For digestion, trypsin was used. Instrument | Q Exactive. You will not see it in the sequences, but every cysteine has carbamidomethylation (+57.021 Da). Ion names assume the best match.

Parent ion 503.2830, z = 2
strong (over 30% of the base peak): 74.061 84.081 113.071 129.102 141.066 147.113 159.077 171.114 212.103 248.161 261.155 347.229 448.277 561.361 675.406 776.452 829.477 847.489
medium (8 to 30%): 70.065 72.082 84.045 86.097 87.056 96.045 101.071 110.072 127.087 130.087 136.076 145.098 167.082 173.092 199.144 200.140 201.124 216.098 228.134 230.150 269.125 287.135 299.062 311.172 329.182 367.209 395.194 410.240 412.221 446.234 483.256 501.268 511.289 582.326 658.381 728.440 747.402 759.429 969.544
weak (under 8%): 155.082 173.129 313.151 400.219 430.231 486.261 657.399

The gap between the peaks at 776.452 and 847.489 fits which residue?
A difference of 71.037 is observed; it matches alanine (A), residue mass 71.037.

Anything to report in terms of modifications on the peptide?
Negative.

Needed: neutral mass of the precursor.
1004.551 Da, which is the difference m/z − 1.00728 multiplied by 2.

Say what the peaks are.
| m/z | ion |
|---|---|
| 147.113 | y1+ |
| 248.161 | y2+ |
| 347.229 | y3+ |
| 448.277 | y4+ |
| 561.361 | y5+ |
| 675.406 | y6+ |
| 776.452 | y7+ |
| 847.489 | y8+ |
| 159.077 | b2+ |
| 129.102 | y1-H2O+ |
| 130.087 | y1-NH3+ |
| 230.150 | y2-H2O+ |
| 657.399 | y6-H2O+ |
| 658.381 | y6-NH3+ |
| 759.429 | y7-NH3+ |
| 829.477 | y8-H2O+ |
| 141.066 | b2-H2O+ |
| 212.103 | b3-H2O+ |
| 313.151 | b4-H2O+ |
| 145.098 | TA-CO internal |
| 155.082 | TA-H2O internal |
| 173.092 | TA internal |
| 173.129 | TV-CO internal |
| 200.140 | NL-CO internal |
| 201.124 | TV internal |
| 216.098 | TN internal |
| 228.134 | NL internal |
| 269.125 | ATN-H2O internal |
| 287.135 | ATN internal |
| 311.172 | TNL-H2O internal |
| 329.182 | TNL internal |
| 400.219 | ATNL internal |
| 430.231 | TNLT internal |
| 72.082 | immonium V |
| 74.061 | immonium T |
| 84.081 | immonium K-NH3 |
| 86.097 | immonium L/I |
| 87.056 | immonium N |

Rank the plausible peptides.
GTATNLTVTK (prob. 99%)

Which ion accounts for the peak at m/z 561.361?
Assignment for m/z 561.361: y5+, i.e. the last 5 residues (LTVTK), charge 1+.

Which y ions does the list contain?
y1, y2, y3, y4, y5, y6, y7 and y8.

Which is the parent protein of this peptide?
Right handed beta helix domain-containing protein (TPHV1_200046, A0A0B7GYK7, Treponema phagedenis), residues 505 to 514 (shared; other genes: 1).

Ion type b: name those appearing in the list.
b2.